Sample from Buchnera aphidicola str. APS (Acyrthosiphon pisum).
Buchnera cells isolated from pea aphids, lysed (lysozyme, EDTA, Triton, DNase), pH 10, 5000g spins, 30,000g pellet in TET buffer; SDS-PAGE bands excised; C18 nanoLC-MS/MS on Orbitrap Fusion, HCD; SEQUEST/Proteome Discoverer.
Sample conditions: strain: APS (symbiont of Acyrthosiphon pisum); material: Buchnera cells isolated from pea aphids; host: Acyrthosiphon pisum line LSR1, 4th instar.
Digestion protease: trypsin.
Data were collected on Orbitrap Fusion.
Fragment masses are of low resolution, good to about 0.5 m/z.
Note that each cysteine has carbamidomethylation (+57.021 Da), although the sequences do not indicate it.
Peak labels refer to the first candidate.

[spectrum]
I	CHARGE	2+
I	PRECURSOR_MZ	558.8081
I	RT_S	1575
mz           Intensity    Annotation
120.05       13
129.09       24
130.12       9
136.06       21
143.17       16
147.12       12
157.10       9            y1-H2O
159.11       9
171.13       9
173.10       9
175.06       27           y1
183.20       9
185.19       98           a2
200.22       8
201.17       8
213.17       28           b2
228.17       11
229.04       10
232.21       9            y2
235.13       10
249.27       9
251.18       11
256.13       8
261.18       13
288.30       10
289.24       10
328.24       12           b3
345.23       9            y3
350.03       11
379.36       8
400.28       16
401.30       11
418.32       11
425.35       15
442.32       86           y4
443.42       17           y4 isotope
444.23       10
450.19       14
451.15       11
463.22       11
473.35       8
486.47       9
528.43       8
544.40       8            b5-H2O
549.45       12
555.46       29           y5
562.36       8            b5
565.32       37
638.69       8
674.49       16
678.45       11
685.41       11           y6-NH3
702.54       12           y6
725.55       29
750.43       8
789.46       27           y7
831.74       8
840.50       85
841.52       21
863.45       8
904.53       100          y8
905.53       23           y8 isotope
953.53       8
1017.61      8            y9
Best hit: VIDSM(ox)IPIGR, 99%
PTMs: oxidation on M5
Elemental formula: C48H85N13O15S
Calculated mass: 1115.6009 Da
Share of listed intensity explained: 45%
Backbone bonds with an ion: 9 of 9
Protein match: ATP synthase subunit alpha (atpA, P57122)
Position in protein: 152-161